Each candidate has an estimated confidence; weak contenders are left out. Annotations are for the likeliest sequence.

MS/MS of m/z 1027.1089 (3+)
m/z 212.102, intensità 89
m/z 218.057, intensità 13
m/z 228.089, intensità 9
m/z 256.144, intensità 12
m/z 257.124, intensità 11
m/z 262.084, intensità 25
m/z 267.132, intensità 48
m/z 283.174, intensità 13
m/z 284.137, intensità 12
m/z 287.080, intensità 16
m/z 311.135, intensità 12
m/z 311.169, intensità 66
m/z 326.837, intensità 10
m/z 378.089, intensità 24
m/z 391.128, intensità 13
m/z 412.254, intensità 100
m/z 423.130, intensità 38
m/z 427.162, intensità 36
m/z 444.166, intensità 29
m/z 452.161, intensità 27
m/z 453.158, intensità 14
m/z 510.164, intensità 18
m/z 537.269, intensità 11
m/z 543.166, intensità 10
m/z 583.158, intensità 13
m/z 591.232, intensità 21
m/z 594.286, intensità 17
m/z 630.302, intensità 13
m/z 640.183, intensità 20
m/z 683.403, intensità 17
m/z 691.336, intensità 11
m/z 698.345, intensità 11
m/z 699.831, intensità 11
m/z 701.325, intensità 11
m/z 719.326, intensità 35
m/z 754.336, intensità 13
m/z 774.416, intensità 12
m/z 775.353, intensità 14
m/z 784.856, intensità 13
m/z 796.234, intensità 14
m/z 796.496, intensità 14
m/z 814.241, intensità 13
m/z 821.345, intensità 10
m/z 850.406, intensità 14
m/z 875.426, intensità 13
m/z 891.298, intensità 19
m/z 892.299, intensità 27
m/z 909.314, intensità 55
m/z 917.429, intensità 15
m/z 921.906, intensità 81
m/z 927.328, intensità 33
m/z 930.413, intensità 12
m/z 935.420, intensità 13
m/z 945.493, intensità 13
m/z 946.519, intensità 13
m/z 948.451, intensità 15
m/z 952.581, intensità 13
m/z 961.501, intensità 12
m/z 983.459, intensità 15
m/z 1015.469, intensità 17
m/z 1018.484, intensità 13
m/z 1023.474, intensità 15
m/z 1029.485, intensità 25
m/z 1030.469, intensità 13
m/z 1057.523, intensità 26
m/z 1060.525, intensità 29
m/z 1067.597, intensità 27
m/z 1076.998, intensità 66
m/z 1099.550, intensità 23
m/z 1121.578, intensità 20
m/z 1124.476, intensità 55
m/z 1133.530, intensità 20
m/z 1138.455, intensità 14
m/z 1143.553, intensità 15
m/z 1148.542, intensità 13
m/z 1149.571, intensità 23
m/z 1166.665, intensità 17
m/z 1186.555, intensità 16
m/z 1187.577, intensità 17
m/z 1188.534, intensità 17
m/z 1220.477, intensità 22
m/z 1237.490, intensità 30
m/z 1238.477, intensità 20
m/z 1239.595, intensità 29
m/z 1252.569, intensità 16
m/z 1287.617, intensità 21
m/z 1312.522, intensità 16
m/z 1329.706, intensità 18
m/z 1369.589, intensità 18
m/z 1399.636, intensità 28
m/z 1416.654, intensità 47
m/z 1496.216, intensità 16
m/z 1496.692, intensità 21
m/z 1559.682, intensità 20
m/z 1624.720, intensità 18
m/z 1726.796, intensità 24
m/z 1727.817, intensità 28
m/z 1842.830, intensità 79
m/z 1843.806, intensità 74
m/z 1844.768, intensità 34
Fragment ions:
218.057: b2
267.132: y2
311.169: int(PNV)
378.089: b3
391.128: int(TEC(cam))
423.130: int(C(cam)FD)
427.162: y3
444.166: int(PWC(cam))
510.164: int(C(cam)FDS)
583.158: int(C(cam)C(cam)FD)
591.232: int(PWC(cam)F)
640.183: b5
691.336: y11-H2O^2+
719.326: int(PWC(cam)FK)
796.234: b7-H2O
814.241: b7
909.314: b8-H2O
921.906: y14^2+
927.328: b8
1076.998: y17^2+
1124.476: y9
1133.530: y18^2+
1220.477: b11-NH3
1237.490: b11
1252.569: y10
1399.636: y11
1559.682: y12
1842.830: y14
Matches:
#1 GC(cam)C(cam)FDSSIPNVPWC(cam)FKPLQETEC(cam)TF (confidence 99%)
Mass error: +0.9 ppm | Explained intensity: 39% | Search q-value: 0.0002 | Neutral mass: 3078.305 Da | Order taken from the database: G1-C2, F4-D5, P9-V11, P12-W13, P17-E22, T24-F25

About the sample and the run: The sample: strain: C57BL/6J; material: feces; treatment: 20% casein protein diet. The proteins had been digested by trypsin. Recorded with HCD fragmentation (instrument: Q Exactive HF).